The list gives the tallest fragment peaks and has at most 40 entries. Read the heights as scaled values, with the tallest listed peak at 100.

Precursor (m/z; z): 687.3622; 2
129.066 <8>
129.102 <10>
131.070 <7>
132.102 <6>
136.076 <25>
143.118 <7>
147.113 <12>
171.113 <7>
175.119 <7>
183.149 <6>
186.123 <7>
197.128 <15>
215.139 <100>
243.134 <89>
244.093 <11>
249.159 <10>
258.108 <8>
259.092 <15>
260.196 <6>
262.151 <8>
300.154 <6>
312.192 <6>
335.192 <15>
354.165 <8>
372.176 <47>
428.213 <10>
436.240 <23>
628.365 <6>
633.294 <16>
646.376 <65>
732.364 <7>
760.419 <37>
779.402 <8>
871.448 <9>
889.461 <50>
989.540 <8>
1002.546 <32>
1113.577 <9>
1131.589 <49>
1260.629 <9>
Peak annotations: 147.113 [y1 +K], 335.192 [y3 +ST], 436.240 [y4 +T], 646.376 [y6 +PL], 760.419 [y7 +N], 889.461 [y8 +E], 1002.546 [y9 +I], 1131.589 [y10 +E], 1260.629 [y11 +E], 243.134 [b2 +LE], 372.176 [b3 +E], 129.102 [y1-H2O], 628.365 [y6-H2O], 871.448 [y8-H2O], 1113.577 [y10-H2O], 354.165 [b3-H2O], 215.139 [a2], 244.093 [internal-EN], 259.092 [internal-EE], 312.192 [internal-PLT]
Possible peptides: {"LEEIENPLTSTK": "confident"}
Mods: none
Chemical formula: C59H100N14O23
Precursor error: +0.9 ppm
Explained intensity: 77%
Bond coverage: 9 of 11
Stretches of unproven order: P7-L8, S10-T11

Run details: The sample analysed here came from Marchantia polymorpha. The protease used was trypsin. Spectra were recorded on Orbitrap Exploris 480 using HCD fragmentation.